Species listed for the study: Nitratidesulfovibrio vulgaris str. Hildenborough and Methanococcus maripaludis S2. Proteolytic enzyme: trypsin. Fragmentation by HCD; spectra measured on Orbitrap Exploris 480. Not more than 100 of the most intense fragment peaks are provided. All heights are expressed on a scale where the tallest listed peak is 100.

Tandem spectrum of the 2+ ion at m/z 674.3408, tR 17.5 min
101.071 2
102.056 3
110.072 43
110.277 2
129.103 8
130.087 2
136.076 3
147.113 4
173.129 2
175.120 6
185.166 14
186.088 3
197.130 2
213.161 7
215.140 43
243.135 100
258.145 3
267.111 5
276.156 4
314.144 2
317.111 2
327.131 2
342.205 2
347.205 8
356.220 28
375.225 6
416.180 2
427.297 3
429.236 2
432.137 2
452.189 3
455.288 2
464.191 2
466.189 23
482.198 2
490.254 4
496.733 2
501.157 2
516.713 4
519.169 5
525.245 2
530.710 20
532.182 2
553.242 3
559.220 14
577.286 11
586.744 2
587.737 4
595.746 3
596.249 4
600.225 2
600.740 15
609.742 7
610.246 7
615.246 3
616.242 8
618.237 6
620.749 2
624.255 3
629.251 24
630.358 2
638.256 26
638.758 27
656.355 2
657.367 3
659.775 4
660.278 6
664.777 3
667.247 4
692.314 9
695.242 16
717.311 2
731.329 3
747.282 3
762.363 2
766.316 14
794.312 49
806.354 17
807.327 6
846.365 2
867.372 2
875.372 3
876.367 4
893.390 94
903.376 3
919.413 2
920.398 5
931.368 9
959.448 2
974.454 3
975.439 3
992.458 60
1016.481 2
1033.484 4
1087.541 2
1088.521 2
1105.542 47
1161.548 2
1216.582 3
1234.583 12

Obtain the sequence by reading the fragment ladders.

Converting the precursor at m/z 674.3408 (2+) to neutral mass gives 1346.667 Da.

y ions, from the C-terminus, starting at water plus a proton (19.018):
y1 147.113: +128.095 = K
y2 276.156: +129.043 = E
y3 375.225: +99.069 = V
y4 490.254: +115.029 = D
y5 577.286: +87.032 = S
y6 692.314: +115.028 = D
y7 806.354: +114.040 = N
y8 893.390: +87.036 = S
y9 992.458: +99.068 = V
y10 1105.542: +113.084 = L/I
y11 1234.583: +129.041 = E
Beyond the last y ion, up to the whole peptide (MH+): 113.09 = L/I

Beginning at a proton (1.007), read the b ions from the N-terminus:
b2 243.135: +242.128 = a gap (could be E + L/I, or K + N, in either order)
b3 356.220: +113.085 = L/I
b4 455.288: +99.068 = V

Matched to IEIVSNDSDVEK, 1346.657 Da calc. The masses do not tell L from I, so that choice is not read from the ladders.

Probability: 99%
Matched peaks:
  102.06 imm(E)
  129.10 y1-H2O
  130.09 y1-NH3
  147.11 y1
  185.17 int. IV-CO
  213.16 int. IV
  215.14 a2
  243.14 b2
  258.15 y2-H2O
  276.16 y2
  317.11 int. SND
  342.21 int. EIV
  356.22 b3
  375.23 y3
  416.18 int. VSND
  427.30 a4
  429.24 int. EIVS
  432.14 int. NDSD
  455.29 b4
  490.25 y4
  496.73 y9++
  577.29 y5
  692.31 y6
  806.35 y7
  875.37 y8-H2O
  876.37 y8-NH3
  893.39 y8
  974.45 y9-H2O
  975.44 y9-NH3
  992.46 y9
  1087.54 y10-H2O
  1088.52 y10-NH3
  1105.54 y10
  1216.58 y11-H2O
  1234.58 y11